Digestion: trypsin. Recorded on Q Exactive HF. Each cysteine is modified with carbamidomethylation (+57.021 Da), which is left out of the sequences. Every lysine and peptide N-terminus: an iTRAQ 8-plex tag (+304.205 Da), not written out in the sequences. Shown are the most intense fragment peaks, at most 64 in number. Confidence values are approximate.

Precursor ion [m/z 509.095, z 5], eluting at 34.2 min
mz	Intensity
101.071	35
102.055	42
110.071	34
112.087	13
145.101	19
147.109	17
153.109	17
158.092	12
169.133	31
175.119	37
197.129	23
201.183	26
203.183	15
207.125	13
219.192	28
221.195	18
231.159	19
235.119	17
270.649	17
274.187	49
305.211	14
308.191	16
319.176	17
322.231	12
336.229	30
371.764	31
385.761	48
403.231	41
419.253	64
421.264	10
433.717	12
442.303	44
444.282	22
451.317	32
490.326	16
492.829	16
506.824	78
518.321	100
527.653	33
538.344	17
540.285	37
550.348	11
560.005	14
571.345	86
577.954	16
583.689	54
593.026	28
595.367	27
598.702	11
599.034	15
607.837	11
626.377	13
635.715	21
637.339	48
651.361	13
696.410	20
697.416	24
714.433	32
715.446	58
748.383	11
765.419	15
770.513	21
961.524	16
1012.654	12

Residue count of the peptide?
19 amino acid residues.

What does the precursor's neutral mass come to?
M = (m/z − 1.00728) × 5 = 2540.439 Da.

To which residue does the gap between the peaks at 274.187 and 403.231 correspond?
The gap is 129.044, which matches glutamate (E), residue mass 129.043.

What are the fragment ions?
175.119 y1
274.187 y2
403.231 y3
540.285 y4
270.649 y4 2+
637.339 y5
319.176 y5 2+
961.524 y8
607.837 y10 2+
651.361 y11 2+
765.419 y13 2+
231.159 b1 2+
336.229 b3 2+
770.513 b4
385.761 b4 2+
442.303 b5 2+
1012.654 b6
506.824 b6 2+
571.345 b7 2+
527.653 b11 3+
560.005 b12 3+
593.026 b13 3+
635.715 b14 3+
158.092 y1-NH3
748.383 y6-NH3
169.133 internal PV-CO
197.129 internal PV
207.125 internal PH-CO
235.119 internal PH
101.071 imm. Q
102.055 imm. E
110.071 imm. H
112.087 imm. R-NH3
305.211 whole tag

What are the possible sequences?
RPLVIEEVSPRPVQPHEVR
Reliability: very strong